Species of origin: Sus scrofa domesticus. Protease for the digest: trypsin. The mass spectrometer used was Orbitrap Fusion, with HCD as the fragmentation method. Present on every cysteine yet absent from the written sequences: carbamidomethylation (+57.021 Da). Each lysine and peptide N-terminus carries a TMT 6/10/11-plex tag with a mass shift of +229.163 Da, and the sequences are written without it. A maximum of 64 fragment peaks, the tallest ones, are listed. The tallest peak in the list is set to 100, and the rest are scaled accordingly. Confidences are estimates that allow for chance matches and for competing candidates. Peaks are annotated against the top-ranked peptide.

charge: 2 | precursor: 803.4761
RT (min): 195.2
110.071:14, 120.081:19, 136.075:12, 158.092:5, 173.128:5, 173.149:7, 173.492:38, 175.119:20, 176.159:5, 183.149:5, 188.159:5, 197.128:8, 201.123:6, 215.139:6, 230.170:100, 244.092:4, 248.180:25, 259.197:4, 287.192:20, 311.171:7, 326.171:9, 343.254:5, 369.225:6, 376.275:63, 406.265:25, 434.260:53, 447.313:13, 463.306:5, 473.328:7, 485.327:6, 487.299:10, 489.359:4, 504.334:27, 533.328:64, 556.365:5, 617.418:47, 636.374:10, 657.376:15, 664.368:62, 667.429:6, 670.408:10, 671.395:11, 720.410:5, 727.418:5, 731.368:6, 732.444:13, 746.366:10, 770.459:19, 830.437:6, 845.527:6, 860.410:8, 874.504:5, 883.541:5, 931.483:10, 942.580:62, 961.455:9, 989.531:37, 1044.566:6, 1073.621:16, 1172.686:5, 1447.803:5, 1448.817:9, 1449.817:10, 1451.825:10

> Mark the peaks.
mz,ion
120.081,immonium F
230.170,whole tag
259.197,a1+
287.192,b1+
326.171,internal-PLD
376.275,y1+
406.265,a2+
434.260,b2+
447.313,y2+
504.334,y3+
533.328,b3+
617.418,y4+
636.374,a4+
664.368,b4+
732.444,y5+
845.527,y6+
874.504,b6+
942.580,y7+
989.531,b7+
1073.621,y8+
1172.686,y9+

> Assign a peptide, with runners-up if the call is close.
GFVMPLDLGAK
Estimated confidence: 0.99
Probable second peptide in the scan: WNTDNTLGTEITVEDQLAR (3+), giving y1+ 175.119, y4+ 487.299, y6+ 731.368, b4+ 746.366, y7+ 830.437, b5+ 860.410, y8+ 931.483, b6+ 961.455, y9+ 1044.566